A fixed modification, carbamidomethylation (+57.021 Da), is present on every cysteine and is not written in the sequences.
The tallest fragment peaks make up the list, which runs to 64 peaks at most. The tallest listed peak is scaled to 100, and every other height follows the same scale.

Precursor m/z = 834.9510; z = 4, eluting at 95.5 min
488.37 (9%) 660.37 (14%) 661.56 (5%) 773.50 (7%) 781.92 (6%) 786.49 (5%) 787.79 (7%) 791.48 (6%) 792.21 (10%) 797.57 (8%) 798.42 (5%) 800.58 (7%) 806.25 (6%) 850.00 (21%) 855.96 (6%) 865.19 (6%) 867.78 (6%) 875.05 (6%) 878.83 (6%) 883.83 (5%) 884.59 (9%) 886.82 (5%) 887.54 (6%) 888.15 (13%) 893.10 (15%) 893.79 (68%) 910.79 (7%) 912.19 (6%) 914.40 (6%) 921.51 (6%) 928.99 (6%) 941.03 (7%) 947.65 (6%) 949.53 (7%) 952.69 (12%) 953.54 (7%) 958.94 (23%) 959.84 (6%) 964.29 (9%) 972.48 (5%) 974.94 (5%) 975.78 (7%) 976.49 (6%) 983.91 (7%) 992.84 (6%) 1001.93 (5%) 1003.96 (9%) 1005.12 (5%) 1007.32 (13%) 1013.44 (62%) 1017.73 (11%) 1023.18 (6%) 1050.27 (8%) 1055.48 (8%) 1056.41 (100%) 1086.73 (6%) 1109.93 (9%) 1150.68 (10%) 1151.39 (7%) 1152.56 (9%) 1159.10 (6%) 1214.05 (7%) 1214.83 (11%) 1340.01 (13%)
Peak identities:
y6	660.37
y7	773.50
b16^2+	964.29
b24^3+	958.94
y6 iso1	661.56
Sequence: DLSNQLERILSRKFPEGWEKHLPVYKPG
Confidence: 90%
Mods: none
Monoisotopic mass: 3335.7779 Da
Mass error: -0.9 ppm
Intensity explained: 8%
Species: Schizosaccharomyces pombe
Measured neutral mass: 3335.775 Da
Residues the ladder does not order: D1-E16, G17-H21, P23-V24, Y25-G28

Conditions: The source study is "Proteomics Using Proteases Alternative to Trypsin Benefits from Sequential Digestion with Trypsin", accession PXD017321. Origin (species): Schizosaccharomyces pombe OY26. Recorded for this sample: strain: oy26; material: whole cell lysate; extract: in-gel digest with AspN. Protease for the digest: Asp-N. Spectra were acquired by CID fragmentation; the instrument was LTQ Orbitrap Elite. Fragment m/z values are accurate only to about 0.5.